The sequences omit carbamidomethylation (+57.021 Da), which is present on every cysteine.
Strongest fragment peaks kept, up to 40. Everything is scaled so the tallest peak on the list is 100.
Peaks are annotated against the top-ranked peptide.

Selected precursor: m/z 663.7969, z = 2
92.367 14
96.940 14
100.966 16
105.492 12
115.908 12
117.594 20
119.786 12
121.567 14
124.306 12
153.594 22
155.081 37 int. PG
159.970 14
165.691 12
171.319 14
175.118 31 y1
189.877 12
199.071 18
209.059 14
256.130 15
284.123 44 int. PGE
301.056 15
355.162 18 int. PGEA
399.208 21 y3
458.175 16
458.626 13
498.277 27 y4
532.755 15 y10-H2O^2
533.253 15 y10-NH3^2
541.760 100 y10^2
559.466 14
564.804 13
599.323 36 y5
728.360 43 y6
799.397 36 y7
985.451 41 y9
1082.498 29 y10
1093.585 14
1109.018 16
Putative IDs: {"EDPGEAETVSHR": 0.99}
Chemical formula: C53H83N17O23; Monoisotopic mass: 1325.5848 Da; Intensity explained: 59%; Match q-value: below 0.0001; From protein: Proline--tRNA ligase (proS, A0A0K2GAC6); Taxon: Nitrospira moscoviensis; Order not shown by the fragments: E1-D2, G4-E5, S10-H11

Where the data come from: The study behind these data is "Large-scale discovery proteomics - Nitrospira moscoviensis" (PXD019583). The material is from Nitrospira moscoviensis. The peptides result from digestion with trypsin. Acquired on Q Exactive.